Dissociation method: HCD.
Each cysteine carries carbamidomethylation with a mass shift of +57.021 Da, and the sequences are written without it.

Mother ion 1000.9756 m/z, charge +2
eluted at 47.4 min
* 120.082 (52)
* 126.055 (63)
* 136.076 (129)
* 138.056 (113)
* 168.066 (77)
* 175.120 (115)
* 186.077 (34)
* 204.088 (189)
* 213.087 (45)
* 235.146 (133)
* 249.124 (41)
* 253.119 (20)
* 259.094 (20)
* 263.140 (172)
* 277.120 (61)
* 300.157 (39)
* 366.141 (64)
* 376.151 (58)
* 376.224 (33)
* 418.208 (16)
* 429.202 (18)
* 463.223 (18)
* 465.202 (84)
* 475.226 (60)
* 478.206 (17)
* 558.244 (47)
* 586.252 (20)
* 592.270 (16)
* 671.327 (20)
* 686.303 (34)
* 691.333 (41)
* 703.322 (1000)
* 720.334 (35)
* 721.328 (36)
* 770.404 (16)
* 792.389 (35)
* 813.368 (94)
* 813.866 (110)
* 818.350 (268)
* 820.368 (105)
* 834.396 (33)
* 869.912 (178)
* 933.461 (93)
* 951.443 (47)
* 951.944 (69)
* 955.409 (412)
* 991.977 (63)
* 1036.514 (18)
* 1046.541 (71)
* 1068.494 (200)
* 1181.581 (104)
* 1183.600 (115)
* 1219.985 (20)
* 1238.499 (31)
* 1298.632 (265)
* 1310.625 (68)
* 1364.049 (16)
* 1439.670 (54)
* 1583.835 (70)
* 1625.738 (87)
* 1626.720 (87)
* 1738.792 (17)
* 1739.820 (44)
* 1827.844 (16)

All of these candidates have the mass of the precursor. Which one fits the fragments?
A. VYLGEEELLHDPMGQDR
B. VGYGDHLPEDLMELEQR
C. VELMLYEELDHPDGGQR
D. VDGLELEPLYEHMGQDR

Choice A, VYLGEEELLHDPMGQDR.

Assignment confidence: confident, 99%
Assignments:
175.120 → y1+
418.208 → y3+
475.226 → y4+
703.322 → y6+
818.350 → y7+
955.409 → y8+
478.206 → y8++
1068.494 → y9+
1181.581 → y10+
1310.625 → y11+
1439.670 → y12+
720.334 → y12++
1625.738 → y14+
813.368 → y14++
1738.792 → y15+
869.912 → y15++
951.443 → y16++
263.140 → b2+
376.224 → b3+
691.333 → b6+
820.368 → b7+
933.461 → b8+
1046.541 → b9+
1183.600 → b10+
1298.632 → b11+
792.389 → b14++
686.303 → y6-NH3+
235.146 → a2+
991.977 → p-H2O++
213.087 → internal DP
259.094 → internal EE
300.157 → internal LGE
429.202 → internal LGEE
463.223 → internal YLGE
136.076 → Y immonium
813.866 → y14++ iso1
951.944 → y16++ iso1